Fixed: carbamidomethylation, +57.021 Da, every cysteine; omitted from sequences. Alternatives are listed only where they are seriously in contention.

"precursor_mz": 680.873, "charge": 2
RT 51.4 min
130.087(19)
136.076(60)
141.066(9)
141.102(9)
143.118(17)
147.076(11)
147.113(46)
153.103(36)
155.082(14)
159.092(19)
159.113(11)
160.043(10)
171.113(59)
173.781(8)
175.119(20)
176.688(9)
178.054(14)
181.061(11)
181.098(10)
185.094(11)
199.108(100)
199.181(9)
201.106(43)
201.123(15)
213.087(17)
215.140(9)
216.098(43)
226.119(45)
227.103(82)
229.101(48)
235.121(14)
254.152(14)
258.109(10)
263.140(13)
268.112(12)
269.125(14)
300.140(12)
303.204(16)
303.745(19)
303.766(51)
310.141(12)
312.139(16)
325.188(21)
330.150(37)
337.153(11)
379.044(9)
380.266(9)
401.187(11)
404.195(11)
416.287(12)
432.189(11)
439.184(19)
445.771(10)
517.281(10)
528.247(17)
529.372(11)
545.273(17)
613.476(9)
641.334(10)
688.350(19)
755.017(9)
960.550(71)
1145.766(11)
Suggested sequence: TPMAPGNYLIGVK (prob. 0.99)
Mods: none | Elemental formula: C62H101N15O17S | Calculated mass: 1359.7221 Da | Matched intensity: 42% | Backbone bonds with an ion: 7 of 12 | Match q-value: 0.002 | Protein match: Filamin B (FLNB, A0A5F5PVA4) | Position in protein: 2474-2486 | Termini: one end was not made by the enzyme | Residues whose order the peaks leave open: T1-P2, P5-Y8, G11-V12
Interpreted peaks: 130.087 is y1-17 | 136.076 is Imm-Y | 147.113 is y1 | 171.113 is a2 | 181.098 is b2-18 | 199.108 is b2 | 226.119 is APG internal | 269.125 is PGN internal | 300.140 is PMA internal | 303.204 is y3 | 312.139 is b3-18 | 330.150 is b3 | 401.187 is b4 | 416.287 is y4 | 432.189 is PGNY internal | 529.372 is y5 | 545.273 is PGNYL internal | 960.550 is y9

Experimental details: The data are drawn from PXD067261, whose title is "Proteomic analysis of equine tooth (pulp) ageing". The sample derives from Equus caballus. Conditions of this sample: material: dental pulp of cheek tooth; extract: guanidine hydrochloride extract. Protease for the digest: trypsin. Acquisition was done on Q Exactive HF.